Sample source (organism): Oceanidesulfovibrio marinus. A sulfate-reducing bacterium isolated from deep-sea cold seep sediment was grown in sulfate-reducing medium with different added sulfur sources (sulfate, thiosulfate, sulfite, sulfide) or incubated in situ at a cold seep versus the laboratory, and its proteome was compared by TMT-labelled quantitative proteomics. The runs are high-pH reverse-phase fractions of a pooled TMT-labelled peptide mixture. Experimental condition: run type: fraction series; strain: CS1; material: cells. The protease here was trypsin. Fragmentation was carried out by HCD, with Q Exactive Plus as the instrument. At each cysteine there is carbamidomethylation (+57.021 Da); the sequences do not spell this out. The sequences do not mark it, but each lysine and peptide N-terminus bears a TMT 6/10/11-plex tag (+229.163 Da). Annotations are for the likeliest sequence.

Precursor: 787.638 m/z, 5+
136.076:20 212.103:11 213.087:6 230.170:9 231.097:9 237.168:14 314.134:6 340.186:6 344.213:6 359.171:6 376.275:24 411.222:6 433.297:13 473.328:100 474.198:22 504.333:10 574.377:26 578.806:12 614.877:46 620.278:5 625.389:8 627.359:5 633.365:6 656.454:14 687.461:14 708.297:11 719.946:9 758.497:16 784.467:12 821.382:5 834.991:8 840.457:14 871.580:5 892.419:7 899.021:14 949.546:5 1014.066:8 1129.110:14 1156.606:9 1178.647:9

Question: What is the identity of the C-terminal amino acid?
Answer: Lysine (K).

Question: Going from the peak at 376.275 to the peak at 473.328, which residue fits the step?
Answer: With a residue mass of 97.053, proline (P) matches the gap of 97.053.

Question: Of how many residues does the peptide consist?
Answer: 29 residues.

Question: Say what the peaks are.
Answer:
136.076: imm(Y)
212.103: internal-PN
213.087: internal-ET-H2O
230.170: cleaved tag
231.097: internal-ET
237.168: y2++
340.186: internal-PIE
344.213: b1
359.171: internal-PNF
376.275: y1
473.328: y2
474.198: internal-PNFD
574.377: y3
614.877: b7++
625.389: b4
687.461: y4
708.297: internal-PNFDYA
719.946: b9++
758.497: y5
784.467: b10++
834.991: b11++
871.580: y6
899.021: b12++
949.546: b13++
1014.066: b14++
1129.110: b16++
1178.647: b17++

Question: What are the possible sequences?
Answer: NPALVM[Oxidation]KPIETQTETEVPNFDYAIALTPK - 0.99

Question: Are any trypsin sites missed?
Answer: None present.

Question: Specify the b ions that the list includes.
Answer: b1, b4, b7, b9, b10, b11, b12, b13, b14, b16 and b17.